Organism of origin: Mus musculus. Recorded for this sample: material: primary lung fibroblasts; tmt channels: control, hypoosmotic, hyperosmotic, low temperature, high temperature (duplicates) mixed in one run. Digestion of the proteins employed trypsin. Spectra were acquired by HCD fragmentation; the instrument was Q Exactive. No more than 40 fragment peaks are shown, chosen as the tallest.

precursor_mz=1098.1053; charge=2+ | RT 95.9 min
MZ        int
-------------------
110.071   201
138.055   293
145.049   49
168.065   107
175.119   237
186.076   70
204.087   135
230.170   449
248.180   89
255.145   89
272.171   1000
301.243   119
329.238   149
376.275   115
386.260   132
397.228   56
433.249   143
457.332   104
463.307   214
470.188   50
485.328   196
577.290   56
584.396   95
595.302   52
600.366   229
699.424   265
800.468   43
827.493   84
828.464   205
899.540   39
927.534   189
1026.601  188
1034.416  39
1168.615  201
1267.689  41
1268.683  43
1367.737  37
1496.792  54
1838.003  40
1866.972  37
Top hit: (tmt)-VGVVDEVVPEDQVHSK(tmt) via the M+1 peak (prob. 0.90)
Modifications: a TMT 6/10/11-plex tag on the N-terminus and a TMT 6/10/11-plex tag on K16
Monoisotopic mass: 2193.2047 Da
Backbone bonds with an ion: 12 of 15
Taxon: Mus musculus
Peaks accounted for: imm(H) (110.071), cleaved tag (230.170), a1 (301.243), b1 (329.238), y1 (376.275), b2 (386.260), a3 (457.332), y2 (463.307), internal PEDQ (470.188), b3 (485.328), b4 (584.396), y3 (600.366), b5 (699.424), a6 (800.468), y5 (827.493), b6 (828.464), a7 (899.540), b7 (927.534), b8 (1026.601), y8 (1168.615), y9 (1267.689), y9 isotope (1268.683)